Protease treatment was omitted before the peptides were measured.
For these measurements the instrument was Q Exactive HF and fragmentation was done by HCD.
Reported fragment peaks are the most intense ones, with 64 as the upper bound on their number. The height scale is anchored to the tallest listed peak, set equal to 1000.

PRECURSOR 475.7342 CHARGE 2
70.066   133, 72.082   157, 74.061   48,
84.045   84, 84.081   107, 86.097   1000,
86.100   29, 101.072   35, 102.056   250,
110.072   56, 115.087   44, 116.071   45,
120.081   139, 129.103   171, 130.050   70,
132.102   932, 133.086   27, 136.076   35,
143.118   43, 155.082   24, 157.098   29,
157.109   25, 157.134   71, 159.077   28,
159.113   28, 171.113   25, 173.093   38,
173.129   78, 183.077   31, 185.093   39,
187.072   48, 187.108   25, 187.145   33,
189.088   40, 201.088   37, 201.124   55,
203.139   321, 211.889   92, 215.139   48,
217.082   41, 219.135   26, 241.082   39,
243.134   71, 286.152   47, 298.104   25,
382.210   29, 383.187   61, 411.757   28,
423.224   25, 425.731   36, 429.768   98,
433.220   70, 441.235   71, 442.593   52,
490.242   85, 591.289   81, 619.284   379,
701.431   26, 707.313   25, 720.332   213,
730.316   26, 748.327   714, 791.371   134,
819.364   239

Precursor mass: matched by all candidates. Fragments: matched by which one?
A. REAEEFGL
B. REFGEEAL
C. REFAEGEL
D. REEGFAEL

B. b and y ions matched in the spectrum: 3 for A, 8 for B, 4 for C and 4 for D.

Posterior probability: 99%
Peaks accounted for: 132.102 (y1), 203.139 (y2), 286.152 (b2), 433.220 (b3), 490.242 (b4), 619.284 (b5), 748.327 (b6), 819.364 (b7), 730.316 (b6-18), 591.289 (a5), 720.332 (a6), 791.371 (a7), 159.077 (int(GE-28)), 173.093 (int(EA-28)), 183.077 (int(EA-18)), 187.072 (int(GE)), 201.088 (int(EA)), 84.045 (imm(E-18)), 86.097 (imm(L/I)), 102.056 (imm(E)), 120.081 (imm(F))